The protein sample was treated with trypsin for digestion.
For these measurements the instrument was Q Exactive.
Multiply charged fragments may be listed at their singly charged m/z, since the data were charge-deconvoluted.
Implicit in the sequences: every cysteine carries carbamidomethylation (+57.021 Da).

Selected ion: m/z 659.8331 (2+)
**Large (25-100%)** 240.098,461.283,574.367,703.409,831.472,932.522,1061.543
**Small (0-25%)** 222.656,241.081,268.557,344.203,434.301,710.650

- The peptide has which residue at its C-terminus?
  R, that is, arginine.

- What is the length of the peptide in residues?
  Its length is 11 residues.

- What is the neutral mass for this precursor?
  Neutral mass: 1317.652 Da; formula: (m/z − 1.00728) × 2.

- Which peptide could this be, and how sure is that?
  EQETQELASKR (high, 99%)

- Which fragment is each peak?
  - b2-H2O, 240.098
- b2-NH3, 241.081
- y4, 461.283
- y5, 574.367
- y6, 703.409
- y7, 831.472
- y8, 932.522
- y9, 1061.543

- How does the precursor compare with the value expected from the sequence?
  Error -0.6 ppm vs. calculated m/z 659.8335.

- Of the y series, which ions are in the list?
  y4, y5, y6, y7, y8 and y9.

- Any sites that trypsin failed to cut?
  Missed sites: 1, after K10.